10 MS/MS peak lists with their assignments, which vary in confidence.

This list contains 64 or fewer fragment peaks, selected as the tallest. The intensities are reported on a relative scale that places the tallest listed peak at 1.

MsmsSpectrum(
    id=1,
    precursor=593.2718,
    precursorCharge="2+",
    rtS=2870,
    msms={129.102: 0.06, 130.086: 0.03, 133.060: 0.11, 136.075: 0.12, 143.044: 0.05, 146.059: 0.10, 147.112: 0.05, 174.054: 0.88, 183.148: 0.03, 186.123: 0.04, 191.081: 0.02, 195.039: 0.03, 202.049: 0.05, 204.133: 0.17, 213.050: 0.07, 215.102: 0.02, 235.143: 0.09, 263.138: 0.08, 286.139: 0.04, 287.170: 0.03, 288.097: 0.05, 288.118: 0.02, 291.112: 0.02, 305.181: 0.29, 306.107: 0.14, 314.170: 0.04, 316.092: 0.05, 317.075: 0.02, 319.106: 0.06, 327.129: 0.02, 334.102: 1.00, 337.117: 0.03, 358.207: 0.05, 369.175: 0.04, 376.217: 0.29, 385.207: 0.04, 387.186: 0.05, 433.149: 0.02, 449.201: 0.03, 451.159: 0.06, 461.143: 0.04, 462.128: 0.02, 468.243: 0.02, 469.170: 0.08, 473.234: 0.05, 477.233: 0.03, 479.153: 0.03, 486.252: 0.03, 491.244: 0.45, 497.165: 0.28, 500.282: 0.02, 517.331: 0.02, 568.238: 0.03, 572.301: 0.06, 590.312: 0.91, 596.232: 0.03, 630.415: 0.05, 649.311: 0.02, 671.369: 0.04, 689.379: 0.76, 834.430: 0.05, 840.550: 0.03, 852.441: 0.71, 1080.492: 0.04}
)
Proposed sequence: DW(diox)YVVDATGK [0.90]
Chemical formula: C53H76N12O19; Mass error: -5.0 ppm
Peak assignments:
m/z 129.102: y1-H2O
m/z 130.086: y1-NH3
m/z 136.075: immonium Y
m/z 147.112: y1
m/z 186.123: y2-H2O
m/z 204.133: y2
m/z 215.102: internal VD
m/z 235.143: internal YV-CO
m/z 263.138: internal YV
m/z 286.139: internal VDA
m/z 287.170: y3-H2O
m/z 288.118: internal DAT
m/z 305.181: y3
m/z 306.107: a2
m/z 314.170: internal VVD
m/z 316.092: b2-H2O
m/z 334.102: b2
m/z 358.207: y4-H2O
m/z 376.217: y4
m/z 385.207: internal VVDA
m/z 387.186: internal VDAT
m/z 469.170: a3
m/z 473.234: y5-H2O
m/z 477.233: internal YVVD
m/z 479.153: b3-H2O
m/z 491.244: y5
m/z 497.165: b3
m/z 568.238: a4
m/z 572.301: y6-H2O
m/z 590.312: y6
m/z 596.232: b4
m/z 671.369: y7-H2O
m/z 689.379: y7
m/z 834.430: y8-H2O
m/z 852.441: y8

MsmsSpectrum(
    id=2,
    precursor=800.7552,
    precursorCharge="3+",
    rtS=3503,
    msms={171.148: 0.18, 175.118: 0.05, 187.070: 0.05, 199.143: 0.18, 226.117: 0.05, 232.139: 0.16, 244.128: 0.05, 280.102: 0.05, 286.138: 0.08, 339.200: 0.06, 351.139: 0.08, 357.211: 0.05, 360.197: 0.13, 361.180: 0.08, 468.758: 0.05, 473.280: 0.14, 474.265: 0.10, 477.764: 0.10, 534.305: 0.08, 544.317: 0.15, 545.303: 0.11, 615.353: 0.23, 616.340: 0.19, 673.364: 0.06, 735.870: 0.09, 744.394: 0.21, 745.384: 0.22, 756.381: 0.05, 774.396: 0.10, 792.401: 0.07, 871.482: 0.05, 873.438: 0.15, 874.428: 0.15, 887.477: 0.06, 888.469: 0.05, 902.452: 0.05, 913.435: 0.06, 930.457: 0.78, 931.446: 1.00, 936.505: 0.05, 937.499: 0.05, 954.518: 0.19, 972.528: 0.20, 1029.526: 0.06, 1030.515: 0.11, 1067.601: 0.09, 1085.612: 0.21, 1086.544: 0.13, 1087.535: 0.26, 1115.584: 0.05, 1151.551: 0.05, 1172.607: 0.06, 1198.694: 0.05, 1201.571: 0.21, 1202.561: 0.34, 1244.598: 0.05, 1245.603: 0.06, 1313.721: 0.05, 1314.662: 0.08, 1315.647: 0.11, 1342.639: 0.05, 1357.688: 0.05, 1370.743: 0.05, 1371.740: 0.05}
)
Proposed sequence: VVINKDTTTIIDGVGEEAAIQGR at M+1 [0.55]; VVINKDTTTIIDGVGEEAAIQ(deam)GR [0.15]
A deamidated peptide is hard to tell from a heavier isotope of the unmodified one.
Peak assignments (first sequence):
m/z 171.148: a2
m/z 175.118: y1
m/z 187.070: internal GE
m/z 199.143: b2
m/z 232.139: y2
m/z 244.128: internal KD
m/z 286.138: internal IDG
m/z 360.197: y3
m/z 473.280: y4
m/z 477.764: b9-H2O²⁺
m/z 534.305: b10-H2O²⁺
m/z 544.317: y5
m/z 615.353: y6
m/z 744.394: y7
m/z 756.381: y15-NH3²⁺
m/z 871.482: b8
m/z 873.438: y8
m/z 913.435: y9-NH3
m/z 930.457: y9
m/z 954.518: b9-H2O
m/z 972.528: b9
m/z 1029.526: y10
m/z 1067.601: b10-H2O
m/z 1085.612: b10
m/z 1086.544: y11
m/z 1198.694: b11
m/z 1201.571: y12
m/z 1313.721: b12
m/z 1314.662: y13
m/z 1370.743: b13
m/z 1371.740: b13 isotope

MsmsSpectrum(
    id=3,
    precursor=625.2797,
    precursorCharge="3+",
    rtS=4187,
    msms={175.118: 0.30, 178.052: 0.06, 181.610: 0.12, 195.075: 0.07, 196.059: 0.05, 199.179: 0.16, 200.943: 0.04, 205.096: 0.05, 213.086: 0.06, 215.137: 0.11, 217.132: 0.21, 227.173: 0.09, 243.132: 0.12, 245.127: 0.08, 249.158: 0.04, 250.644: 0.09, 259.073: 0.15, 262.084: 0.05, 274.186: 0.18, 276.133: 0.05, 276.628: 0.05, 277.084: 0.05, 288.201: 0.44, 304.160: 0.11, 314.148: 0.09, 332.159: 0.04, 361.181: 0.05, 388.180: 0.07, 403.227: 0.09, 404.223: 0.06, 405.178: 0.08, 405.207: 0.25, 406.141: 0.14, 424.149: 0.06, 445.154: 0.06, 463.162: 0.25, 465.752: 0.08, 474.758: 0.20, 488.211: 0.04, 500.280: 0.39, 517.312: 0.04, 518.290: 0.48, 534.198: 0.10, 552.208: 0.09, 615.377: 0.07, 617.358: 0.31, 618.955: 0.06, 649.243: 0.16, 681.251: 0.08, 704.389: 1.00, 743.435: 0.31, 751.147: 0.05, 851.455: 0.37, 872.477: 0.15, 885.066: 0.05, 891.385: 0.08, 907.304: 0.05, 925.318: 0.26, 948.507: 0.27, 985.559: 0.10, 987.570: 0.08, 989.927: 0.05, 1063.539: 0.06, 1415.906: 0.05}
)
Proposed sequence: EM(ox)FGAEEDPFSVLTER at M+1 [0.99]
Chemical formula: C81H121N19O30S
Peak assignments:
m/z 175.118: y1
m/z 205.096: internal FG
m/z 213.086: b2-CH4SO
m/z 215.137: internal LT
m/z 217.132: internal PF-CO
m/z 245.127: internal PF
m/z 250.644: y4-H2O²⁺
m/z 259.073: b2-H2O
m/z 276.133: internal FGA
m/z 277.084: b2
m/z 304.160: y2
m/z 314.148: internal PFS-H2O
m/z 332.159: internal PFS
m/z 388.180: y3-NH3
m/z 405.207: y3
m/z 406.141: b3-H2O
m/z 424.149: b3
m/z 445.154: internal AEED
m/z 463.162: b4-H2O
m/z 465.752: y8-H2O²⁺
m/z 474.758: y8²⁺
m/z 488.211: b5-CH4SO
m/z 500.280: y4-H2O
m/z 518.290: y4
m/z 534.198: b5-H2O
m/z 552.208: b5
m/z 617.358: y5
m/z 681.251: b6
m/z 704.389: y6
m/z 851.455: y7
m/z 907.304: b8-H2O
m/z 925.318: b8
m/z 948.507: y8
m/z 1063.539: y9

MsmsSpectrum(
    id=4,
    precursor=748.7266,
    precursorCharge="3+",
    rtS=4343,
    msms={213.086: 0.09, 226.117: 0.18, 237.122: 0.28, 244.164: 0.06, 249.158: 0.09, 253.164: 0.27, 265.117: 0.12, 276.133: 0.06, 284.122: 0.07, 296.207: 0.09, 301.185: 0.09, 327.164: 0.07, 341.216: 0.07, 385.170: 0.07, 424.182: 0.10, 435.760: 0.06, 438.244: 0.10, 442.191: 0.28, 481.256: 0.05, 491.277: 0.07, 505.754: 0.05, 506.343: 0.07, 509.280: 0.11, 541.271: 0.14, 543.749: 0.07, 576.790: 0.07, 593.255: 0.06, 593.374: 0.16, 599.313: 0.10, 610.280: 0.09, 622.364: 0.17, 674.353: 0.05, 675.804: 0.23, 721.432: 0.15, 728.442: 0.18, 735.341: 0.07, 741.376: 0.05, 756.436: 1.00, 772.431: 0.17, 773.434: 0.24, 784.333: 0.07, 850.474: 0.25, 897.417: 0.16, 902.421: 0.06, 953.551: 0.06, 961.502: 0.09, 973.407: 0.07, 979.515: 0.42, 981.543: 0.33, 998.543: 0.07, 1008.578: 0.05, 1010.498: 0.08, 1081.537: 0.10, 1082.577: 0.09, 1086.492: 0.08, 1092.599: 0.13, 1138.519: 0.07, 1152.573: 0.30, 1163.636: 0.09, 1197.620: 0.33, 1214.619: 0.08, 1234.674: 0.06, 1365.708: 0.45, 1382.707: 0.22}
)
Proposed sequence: FQQAHN(deam)GILAAIEEVIAHGPK [0.80]; FQQ(deam)AHNGILAAIEEVIAHGPK [0.10]
Too few site-determining ions to place the modification firmly.
Peak assignments (first sequence):
m/z 244.164: y2
m/z 276.133: b2
m/z 301.185: y3
m/z 438.244: y4
m/z 481.256: y9-H2O²⁺
m/z 505.754: b9²⁺
m/z 509.280: y5
m/z 541.271: b10²⁺
m/z 576.790: b11²⁺
m/z 622.364: y6
m/z 721.432: y7
m/z 784.333: b7
m/z 850.474: y8
m/z 897.417: b8
m/z 961.502: y9-H2O
m/z 979.515: y9
m/z 1010.498: b9
m/z 1081.537: b10
m/z 1092.599: y10
m/z 1152.573: b11
m/z 1163.636: y11
m/z 1234.674: y12

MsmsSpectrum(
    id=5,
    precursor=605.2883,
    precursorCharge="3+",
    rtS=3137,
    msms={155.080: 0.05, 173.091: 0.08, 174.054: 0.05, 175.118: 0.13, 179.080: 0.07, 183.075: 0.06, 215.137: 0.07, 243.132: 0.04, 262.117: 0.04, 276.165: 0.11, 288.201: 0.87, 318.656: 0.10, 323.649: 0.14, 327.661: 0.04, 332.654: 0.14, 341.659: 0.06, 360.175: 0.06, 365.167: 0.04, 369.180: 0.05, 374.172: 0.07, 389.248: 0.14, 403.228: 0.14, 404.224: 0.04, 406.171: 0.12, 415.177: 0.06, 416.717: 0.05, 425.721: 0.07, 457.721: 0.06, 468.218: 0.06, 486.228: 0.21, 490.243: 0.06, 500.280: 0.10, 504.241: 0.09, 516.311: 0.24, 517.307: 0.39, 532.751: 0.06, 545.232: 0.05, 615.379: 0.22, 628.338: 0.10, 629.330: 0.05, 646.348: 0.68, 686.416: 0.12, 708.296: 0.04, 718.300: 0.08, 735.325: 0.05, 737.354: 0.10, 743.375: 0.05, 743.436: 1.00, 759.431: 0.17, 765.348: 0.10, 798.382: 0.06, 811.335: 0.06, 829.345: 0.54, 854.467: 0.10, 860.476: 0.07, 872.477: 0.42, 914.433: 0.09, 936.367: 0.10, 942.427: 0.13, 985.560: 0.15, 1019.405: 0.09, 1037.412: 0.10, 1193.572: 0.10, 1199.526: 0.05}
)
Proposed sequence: EAEYKDW(diox)TIEQITR [0.90]
Chemical formula: C79H120N20O29; Mass error: -5.5 ppm
Peak assignments:
m/z 173.091: a2
m/z 175.118: y1
m/z 183.075: b2-H2O
m/z 276.165: y2
m/z 389.248: y3
m/z 500.280: y4-NH3
m/z 517.307: y4
m/z 628.338: y5-H2O
m/z 646.348: y5
m/z 718.300: b6-H2O
m/z 759.431: y6
m/z 798.382: y12-H2O²⁺
m/z 860.476: y7
m/z 936.367: b7-H2O
m/z 1037.412: b8-H2O
m/z 1193.572: y9

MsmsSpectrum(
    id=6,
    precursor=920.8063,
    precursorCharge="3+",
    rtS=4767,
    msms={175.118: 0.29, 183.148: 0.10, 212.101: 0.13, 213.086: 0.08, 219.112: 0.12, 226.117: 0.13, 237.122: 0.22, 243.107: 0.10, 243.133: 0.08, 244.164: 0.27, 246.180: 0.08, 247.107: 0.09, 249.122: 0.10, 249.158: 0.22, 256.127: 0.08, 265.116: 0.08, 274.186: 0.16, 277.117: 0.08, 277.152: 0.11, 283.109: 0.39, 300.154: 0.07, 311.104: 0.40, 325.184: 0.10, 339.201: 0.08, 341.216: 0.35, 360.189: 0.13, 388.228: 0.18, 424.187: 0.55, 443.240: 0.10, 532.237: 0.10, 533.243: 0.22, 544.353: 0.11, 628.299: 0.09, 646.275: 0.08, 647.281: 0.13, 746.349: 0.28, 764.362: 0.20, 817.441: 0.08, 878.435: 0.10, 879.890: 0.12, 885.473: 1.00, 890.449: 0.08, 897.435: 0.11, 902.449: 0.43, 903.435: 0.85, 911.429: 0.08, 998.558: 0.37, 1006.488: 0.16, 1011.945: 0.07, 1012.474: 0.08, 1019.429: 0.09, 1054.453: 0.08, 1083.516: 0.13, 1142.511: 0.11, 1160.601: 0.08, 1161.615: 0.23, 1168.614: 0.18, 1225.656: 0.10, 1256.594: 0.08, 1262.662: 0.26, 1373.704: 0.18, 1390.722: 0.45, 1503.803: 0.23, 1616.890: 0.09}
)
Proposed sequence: M(ox)YLFESLNQLIQTYLPEDQIKR at M+2 [0.99]
Chemical formula: C125H196N30O38S
Peak assignments:
m/z 175.118: y1
m/z 247.107: b2-CH4SO
m/z 283.109: a2
m/z 311.104: b2
m/z 360.189: b3-CH4SO
m/z 424.187: b3
m/z 443.240: y7²⁺
m/z 544.353: y4
m/z 885.473: y7
m/z 998.558: y8
m/z 1142.511: b9
m/z 1161.615: y9
m/z 1262.662: y10
m/z 1373.704: y11-NH3
m/z 1390.722: y11
m/z 1503.803: y12
m/z 1616.890: y13

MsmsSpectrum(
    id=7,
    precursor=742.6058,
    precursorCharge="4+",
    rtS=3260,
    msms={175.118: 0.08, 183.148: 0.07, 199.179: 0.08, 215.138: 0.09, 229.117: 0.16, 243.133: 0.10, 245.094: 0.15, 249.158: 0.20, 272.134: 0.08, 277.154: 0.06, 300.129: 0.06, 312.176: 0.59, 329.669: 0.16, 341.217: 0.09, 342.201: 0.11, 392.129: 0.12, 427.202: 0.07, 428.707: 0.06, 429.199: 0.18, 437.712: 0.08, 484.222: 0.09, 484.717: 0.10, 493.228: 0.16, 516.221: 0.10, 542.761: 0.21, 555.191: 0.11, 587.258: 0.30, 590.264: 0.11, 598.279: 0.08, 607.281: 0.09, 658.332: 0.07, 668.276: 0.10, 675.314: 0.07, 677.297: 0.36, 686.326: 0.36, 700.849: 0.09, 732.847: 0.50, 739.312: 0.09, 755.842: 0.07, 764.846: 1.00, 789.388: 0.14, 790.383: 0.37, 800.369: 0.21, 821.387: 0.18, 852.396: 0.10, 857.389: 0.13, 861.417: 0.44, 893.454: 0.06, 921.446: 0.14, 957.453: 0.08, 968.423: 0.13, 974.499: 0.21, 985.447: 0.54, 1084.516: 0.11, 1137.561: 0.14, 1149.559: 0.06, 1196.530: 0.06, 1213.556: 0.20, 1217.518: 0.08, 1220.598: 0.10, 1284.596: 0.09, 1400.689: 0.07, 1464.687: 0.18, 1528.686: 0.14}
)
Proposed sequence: DRPM(ox)AVNGQVEILPMM(diox)YLALSYDHR [0.55]; DRPM(ox)AVNGQVEILPM(diox)MYLALSYDHR [0.30]
Too few site-determining ions to place the modification firmly.
Peak assignments (first sequence):
m/z 175.118: y1
m/z 215.138: internal EI-CO
m/z 229.117: internal VE
m/z 243.133: internal EI
m/z 245.094: internal PM(ox)
m/z 249.158: internal YL-CO
m/z 272.134: b2
m/z 277.154: internal YL
m/z 300.129: internal NGQ
m/z 312.176: y2
m/z 342.201: internal VEI
m/z 392.129: internal PMM(diox)
m/z 427.202: y3
m/z 429.199: b8²⁺
m/z 484.222: b9-H2O²⁺
m/z 484.717: b9-NH3²⁺
m/z 493.228: b9²⁺
m/z 516.221: b4
m/z 542.761: b10²⁺
m/z 555.191: internal PMM(diox)Y
m/z 587.258: b5
m/z 590.264: y4
m/z 598.279: b11-H2O²⁺
m/z 607.281: b11²⁺
m/z 658.332: a6
m/z 668.276: internal PMM(diox)YL
m/z 677.297: y5
m/z 686.326: b6
m/z 739.312: internal PMM(diox)YLA
m/z 755.842: y12-H2O²⁺
m/z 764.846: y12²⁺
m/z 790.383: y6
m/z 800.369: b7
m/z 821.387: y13²⁺
m/z 857.389: b8
m/z 861.417: y7
m/z 921.446: b9-CH4SO
m/z 957.453: a9
m/z 968.423: b9-NH3
m/z 974.499: y8
m/z 985.447: b9
m/z 1084.516: b10
m/z 1137.561: y9
m/z 1149.559: b11-CH4SO
m/z 1196.530: b11-NH3
m/z 1213.556: b11
m/z 1528.686: y12

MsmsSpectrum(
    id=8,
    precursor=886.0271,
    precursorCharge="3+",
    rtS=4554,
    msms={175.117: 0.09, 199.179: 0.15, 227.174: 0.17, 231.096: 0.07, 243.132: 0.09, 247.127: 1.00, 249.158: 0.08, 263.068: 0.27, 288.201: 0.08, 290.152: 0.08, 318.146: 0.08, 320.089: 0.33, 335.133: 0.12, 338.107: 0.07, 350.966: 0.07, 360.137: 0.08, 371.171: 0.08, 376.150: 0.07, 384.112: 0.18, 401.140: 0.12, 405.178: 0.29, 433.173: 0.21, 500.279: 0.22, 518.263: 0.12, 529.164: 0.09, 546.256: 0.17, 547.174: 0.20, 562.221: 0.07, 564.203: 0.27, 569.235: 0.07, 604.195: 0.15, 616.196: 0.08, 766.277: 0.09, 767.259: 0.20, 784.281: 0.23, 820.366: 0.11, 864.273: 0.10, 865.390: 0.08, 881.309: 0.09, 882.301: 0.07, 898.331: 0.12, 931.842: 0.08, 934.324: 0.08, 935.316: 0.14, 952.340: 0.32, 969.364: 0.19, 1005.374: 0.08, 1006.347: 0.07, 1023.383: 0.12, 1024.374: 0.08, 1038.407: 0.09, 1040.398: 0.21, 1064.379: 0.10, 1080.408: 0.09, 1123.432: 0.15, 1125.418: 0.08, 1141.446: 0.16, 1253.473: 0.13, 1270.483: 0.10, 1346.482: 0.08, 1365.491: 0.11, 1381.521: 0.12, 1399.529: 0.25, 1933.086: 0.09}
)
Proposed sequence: GGDGNYGYNAATEEYGNMIDM(ox)GILD [0.55]; GGDGNYGYNAATEEYGNM(ox)IDMGILD [0.35]
Too few site-determining ions to place the modification firmly.
Peak assignments (first sequence):
m/z 199.179: internal IL-CO
m/z 227.174: internal IL
m/z 231.096: internal TE
m/z 247.127: y2
m/z 263.068: internal DM(ox)
m/z 318.146: internal M(ox)GI
m/z 320.089: internal DM(ox)G
m/z 335.133: internal GNY
m/z 360.137: internal TEE
m/z 376.150: internal IDM(ox)
m/z 384.112: b5-NH3
m/z 401.140: b5
m/z 433.173: internal IDM(ox)G
m/z 546.256: y5-H2O
m/z 547.174: b6-NH3
m/z 564.203: b6
m/z 604.195: b7-NH3
m/z 766.277: b8-H2O
m/z 767.259: b8-NH3
m/z 784.281: b8
m/z 881.309: b9-NH3
m/z 898.331: b9
m/z 952.340: b10-NH3
m/z 969.364: b10
m/z 1023.383: b11-NH3
m/z 1040.398: b11
m/z 1123.432: b12-H2O
m/z 1141.446: b12
m/z 1253.473: b13-NH3
m/z 1270.483: b13
m/z 1381.521: b14-H2O
m/z 1399.529: b14

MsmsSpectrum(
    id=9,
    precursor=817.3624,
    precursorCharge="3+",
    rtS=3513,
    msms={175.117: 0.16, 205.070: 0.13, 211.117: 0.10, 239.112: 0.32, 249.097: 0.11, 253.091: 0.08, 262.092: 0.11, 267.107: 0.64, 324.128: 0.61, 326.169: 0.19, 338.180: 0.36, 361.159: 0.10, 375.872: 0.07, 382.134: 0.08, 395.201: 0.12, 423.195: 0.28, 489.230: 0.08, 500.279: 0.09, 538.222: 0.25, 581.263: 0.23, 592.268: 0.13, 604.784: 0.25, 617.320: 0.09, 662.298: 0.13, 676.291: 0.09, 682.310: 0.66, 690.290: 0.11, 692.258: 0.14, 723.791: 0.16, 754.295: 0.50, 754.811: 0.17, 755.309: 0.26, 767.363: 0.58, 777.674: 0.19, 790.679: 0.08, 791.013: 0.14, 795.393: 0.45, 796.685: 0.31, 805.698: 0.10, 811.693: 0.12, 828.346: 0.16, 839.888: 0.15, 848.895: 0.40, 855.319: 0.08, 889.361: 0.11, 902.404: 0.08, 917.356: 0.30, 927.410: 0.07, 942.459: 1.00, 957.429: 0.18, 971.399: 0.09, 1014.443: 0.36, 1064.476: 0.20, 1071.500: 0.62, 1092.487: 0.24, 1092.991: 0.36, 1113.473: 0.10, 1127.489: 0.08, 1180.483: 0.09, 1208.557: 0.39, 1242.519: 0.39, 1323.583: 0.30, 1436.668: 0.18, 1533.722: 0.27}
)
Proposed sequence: (fo)-THGVDTDYPLDHEFITGGEYR [0.70]; T(fo)HGVDTDYPLDHEFITGGEYR [0.20]
Too few site-determining ions to place the modification firmly.
Peak assignments (first sequence):
m/z 175.117: y1
m/z 239.112: a2
m/z 249.097: b2-H2O
m/z 253.091: internal DH
m/z 267.107: b2
m/z 324.128: b3
m/z 326.169: internal PLD
m/z 338.180: y2
m/z 382.134: internal DHE
m/z 395.201: a4
m/z 423.195: b4
m/z 489.230: internal DYPL
m/z 538.222: b5
m/z 581.263: y5
m/z 592.268: internal PLDHE
m/z 604.784: y10²⁺
m/z 662.298: y11²⁺
m/z 682.310: y6
m/z 690.290: b12²⁺
m/z 754.295: b7
m/z 754.811: b13²⁺
m/z 755.309: b13²⁺ isotope
m/z 767.363: y13²⁺
m/z 795.393: y7
m/z 811.693: precursor-NH3³⁺
m/z 828.346: b14²⁺
m/z 839.888: y14-H2O²⁺
m/z 848.895: y14²⁺
m/z 889.361: a8
m/z 917.356: b8
m/z 942.459: y8
m/z 1014.443: y17²⁺
m/z 1071.500: y9
m/z 1092.487: y19²⁺
m/z 1092.991: y19²⁺ isotope
m/z 1127.489: b10
m/z 1208.557: y10
m/z 1242.519: b11
m/z 1323.583: y11
m/z 1436.668: y12
m/z 1533.722: y13

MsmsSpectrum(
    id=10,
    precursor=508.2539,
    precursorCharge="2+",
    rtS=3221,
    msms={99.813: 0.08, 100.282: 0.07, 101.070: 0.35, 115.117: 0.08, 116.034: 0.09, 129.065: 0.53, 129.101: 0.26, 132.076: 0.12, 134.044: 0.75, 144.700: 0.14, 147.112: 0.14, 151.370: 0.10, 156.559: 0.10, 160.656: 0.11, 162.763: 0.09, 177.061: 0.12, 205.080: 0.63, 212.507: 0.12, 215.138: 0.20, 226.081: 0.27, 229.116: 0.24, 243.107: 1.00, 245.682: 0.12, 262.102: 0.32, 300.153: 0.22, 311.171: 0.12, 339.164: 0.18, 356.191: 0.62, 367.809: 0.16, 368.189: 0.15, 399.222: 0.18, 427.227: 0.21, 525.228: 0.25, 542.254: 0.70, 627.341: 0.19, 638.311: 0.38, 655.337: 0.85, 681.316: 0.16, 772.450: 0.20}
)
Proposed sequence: NQIADLVGAD [0.99]
Chemical formula: C42H70N12O17; Mass error: -4.9 ppm
Peak assignments:
m/z 101.070: immonium Q
m/z 116.034: y1-H2O
m/z 129.065: internal GA
m/z 134.044: y1
m/z 205.080: y2
m/z 226.081: b2-NH3
m/z 229.116: internal DL
m/z 243.107: b2
m/z 262.102: y3
m/z 300.153: internal IAD
m/z 339.164: b3-NH3
m/z 356.191: b3
m/z 399.222: internal ADLV
m/z 427.227: b4
m/z 525.228: b5-NH3
m/z 542.254: b5
m/z 627.341: a6
m/z 638.311: b6-NH3
m/z 655.337: b6

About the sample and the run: The digestion used trypsin. The mass spectrometer used was Orbitrap Fusion Lumos, with HCD as the fragmentation method.